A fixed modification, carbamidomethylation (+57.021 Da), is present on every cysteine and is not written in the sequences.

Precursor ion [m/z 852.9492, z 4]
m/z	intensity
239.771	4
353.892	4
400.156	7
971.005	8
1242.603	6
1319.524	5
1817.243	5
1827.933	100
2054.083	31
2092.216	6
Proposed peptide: LLGPMTVMNNNGILLPPIAEEDEVQFLRER, probability 60%
Neutral mass: 3407.768 Da
Annotated peaks:
239.771	4	?
353.892	4	?
400.156	7	internal NNNG
971.005	8	y(16)++
1242.603	6	b(12)
1319.524	5	?
1817.243	5	?
1827.933	100	y(15)
2054.083	31	y(17)
2092.216	6	?

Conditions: Source organism: Nitrososphaera viennensis EN76. Sample details: strain: EN76; material: cells; treatment: copper limitation (TETA chelator); time: 13 days; extract: TRIzol protein extract. The enzyme used for digestion was trypsin. Recorded on Q Exactive Plus. These are deconvoluted peaks, so an ion of higher charge, the precursor included, can appear at its 1+ m/z.